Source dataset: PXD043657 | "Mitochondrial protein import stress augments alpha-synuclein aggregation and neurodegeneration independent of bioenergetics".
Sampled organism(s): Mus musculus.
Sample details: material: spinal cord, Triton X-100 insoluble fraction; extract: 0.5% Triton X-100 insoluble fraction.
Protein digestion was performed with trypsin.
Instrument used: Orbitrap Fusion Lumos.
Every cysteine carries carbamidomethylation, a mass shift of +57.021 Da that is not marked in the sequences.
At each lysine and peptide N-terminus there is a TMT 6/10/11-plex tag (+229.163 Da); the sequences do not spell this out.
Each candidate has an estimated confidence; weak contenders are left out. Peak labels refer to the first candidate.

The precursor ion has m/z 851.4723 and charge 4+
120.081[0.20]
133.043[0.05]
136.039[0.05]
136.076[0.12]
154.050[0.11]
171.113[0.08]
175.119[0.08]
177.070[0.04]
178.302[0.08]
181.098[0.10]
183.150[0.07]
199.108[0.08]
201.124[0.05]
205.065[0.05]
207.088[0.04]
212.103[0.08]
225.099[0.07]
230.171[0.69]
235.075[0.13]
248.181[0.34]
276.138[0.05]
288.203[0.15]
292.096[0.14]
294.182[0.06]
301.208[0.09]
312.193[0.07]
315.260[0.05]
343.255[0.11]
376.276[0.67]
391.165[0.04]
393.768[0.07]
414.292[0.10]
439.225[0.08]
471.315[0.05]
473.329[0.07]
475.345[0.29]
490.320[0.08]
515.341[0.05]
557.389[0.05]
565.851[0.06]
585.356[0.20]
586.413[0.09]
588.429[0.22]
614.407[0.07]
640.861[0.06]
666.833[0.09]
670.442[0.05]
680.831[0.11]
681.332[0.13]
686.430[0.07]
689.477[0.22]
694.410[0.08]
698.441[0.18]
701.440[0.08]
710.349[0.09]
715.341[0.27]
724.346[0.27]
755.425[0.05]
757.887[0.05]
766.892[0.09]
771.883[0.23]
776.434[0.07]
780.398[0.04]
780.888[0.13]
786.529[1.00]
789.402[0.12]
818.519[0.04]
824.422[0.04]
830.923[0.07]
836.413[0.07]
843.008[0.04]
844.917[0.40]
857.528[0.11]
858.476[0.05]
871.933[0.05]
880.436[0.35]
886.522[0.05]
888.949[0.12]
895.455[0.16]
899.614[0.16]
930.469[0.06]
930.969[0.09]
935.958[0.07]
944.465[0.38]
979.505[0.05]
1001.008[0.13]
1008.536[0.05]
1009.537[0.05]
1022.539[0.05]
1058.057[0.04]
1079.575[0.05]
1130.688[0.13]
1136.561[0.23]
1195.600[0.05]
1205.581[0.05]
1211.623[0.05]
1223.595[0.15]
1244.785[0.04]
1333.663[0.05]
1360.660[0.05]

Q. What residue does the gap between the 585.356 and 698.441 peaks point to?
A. The gap equals 113.085 and corresponds to leucine or isoleucine (L/I), which has a residue mass of 113.084.

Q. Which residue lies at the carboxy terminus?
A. Residue: lysine (K).

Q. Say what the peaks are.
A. 376.276 = y1 | 475.345 = y2 | 588.429 = y3 | 689.477 = y4 | 786.529 = y5 | 393.768 = y5++ | 899.614 = y6 | 301.208 = b1 | 414.292 = b2 | 471.315 = b3 | 585.356 = b4 | 698.441 = b5 | 858.476 = b6 | 1136.561 = b8 | 1223.595 = b9 | 1360.660 = b10 | 680.831 = b10++ | 724.346 = b11++ | 780.888 = b12++ | 844.917 = b13++ | 880.436 = b14++ | 944.465 = b15++ | 1001.008 = b16++ | 1205.581 = b9-H2O | 715.341 = b11-H2O++ | 771.883 = b12-H2O++ | 836.413 = b13-NH3++ | 935.958 = b15-NH3++ | 670.442 = a5 | 1195.600 = a9 | 171.113 = int LG | 177.070 = int M(+15.99)G-CO | 181.098 = int PT-H2O | 199.108 = int PT | 201.124 = int SL | 205.065 = int M(+15.99)G | 207.088 = int SH-H2O | 225.099 = int SH | 235.075 = int SM(+15.99) | 292.096 = int SM(+15.99)G | 294.182 = int IPT-H2O | 312.193 = int IPT | 391.165 = int SM(+15.99)GV | 133.043 = C(cam) immonium | 136.076 = Y immonium | 230.171 = intact tag | 681.332 = b10++ iso1

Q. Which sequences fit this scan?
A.
* ALGNICYDSHSLQAQLISM(+15.99)GVIPTLVK (confident)